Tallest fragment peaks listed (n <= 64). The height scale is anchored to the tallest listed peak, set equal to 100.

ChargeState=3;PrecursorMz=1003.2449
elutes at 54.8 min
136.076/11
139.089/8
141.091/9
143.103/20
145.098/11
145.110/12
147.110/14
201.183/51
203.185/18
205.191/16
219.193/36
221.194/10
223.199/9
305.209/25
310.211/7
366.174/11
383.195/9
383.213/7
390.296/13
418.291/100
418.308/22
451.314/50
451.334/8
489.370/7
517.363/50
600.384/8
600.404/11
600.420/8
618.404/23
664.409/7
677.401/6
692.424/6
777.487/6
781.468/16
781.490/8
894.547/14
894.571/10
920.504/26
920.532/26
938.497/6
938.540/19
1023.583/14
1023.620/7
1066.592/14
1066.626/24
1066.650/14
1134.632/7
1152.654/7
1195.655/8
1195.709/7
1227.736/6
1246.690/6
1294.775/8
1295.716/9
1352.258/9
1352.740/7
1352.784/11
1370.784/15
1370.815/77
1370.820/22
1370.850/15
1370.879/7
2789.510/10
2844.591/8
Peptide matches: {"(itraq8)-LVTYLETAVEVDPERPVLIDK(itraq8)": 0.99}
Modified residues: an iTRAQ 8-plex tag on the N-terminus and an iTRAQ 8-plex tag on K21
Elemental formula: C123[13C]14H227N31[15N]2O41
Calculated monoisotopic mass: 3006.7103 Da
Precursor error: +0.9 ppm
Intensity explained: 37%
Bond coverage: 10 of 20
Precursor neutral mass: 3006.713 Da
Fragment assignments: 451.31 = y1; 1370.82 = y9; 1195.66 = y18²⁺; 1295.72 = y20²⁺; 418.29 = b1; 517.36 = b2; 618.40 = b3; 781.47 = b4; 894.57 = b5; 1023.62 = b6; 1195.71 = b8; 1294.78 = b9; 677.40 = y9-NH3²⁺; 600.40 = b3-H2O; 390.30 = a1; 489.37 = a2; 310.21 = internal PVL; 136.08 = imm Y; 305.21 = tag ion

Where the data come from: Organism(s): Arachis hypogaea. The sample: run type: fraction series; material: shell; extract: high-pH reversed-phase peptide fraction; itraq channels: mixed treatment conditions. Enzyme: trypsin. The data come from TripleTOF 5600.